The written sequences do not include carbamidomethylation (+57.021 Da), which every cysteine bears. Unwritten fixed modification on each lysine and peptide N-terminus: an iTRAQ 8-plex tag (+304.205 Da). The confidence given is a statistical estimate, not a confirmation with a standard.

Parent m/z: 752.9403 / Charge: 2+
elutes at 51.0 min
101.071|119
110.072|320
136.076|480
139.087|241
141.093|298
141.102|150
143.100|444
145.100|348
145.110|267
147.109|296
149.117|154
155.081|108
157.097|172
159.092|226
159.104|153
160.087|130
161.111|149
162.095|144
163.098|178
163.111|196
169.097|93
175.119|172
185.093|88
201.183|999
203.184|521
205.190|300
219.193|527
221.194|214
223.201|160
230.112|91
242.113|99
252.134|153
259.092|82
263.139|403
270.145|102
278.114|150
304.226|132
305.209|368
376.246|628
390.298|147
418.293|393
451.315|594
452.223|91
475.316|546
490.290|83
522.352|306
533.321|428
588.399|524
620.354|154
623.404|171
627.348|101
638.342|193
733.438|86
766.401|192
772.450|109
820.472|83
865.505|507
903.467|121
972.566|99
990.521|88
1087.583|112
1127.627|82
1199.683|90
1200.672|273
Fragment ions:
451.315: y1 +K
772.450: y4 +SSF
972.566: y6 +SL
1087.583: y7 +D
418.293: b1 +I
533.321: b2 +D
620.354: b3 +S
733.438: b4 +L
820.472: b5 +S
390.298: a1
Peptide candidates:
* IDSLSSFK (0.90)
Error: -6.5 ppm; Intensity explained: 14%; Bonds covered: 6 of 7; Observed mass: 1503.866 Da; Order not shown by the fragments: S6-F7

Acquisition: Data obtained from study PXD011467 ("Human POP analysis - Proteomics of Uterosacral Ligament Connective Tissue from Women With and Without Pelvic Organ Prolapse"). Sample from Homo sapiens. Conditions of this sample: material: uterosacral ligament connective tissue. Digestion was done with trypsin. Measurements were performed with Q Exactive as the instrument.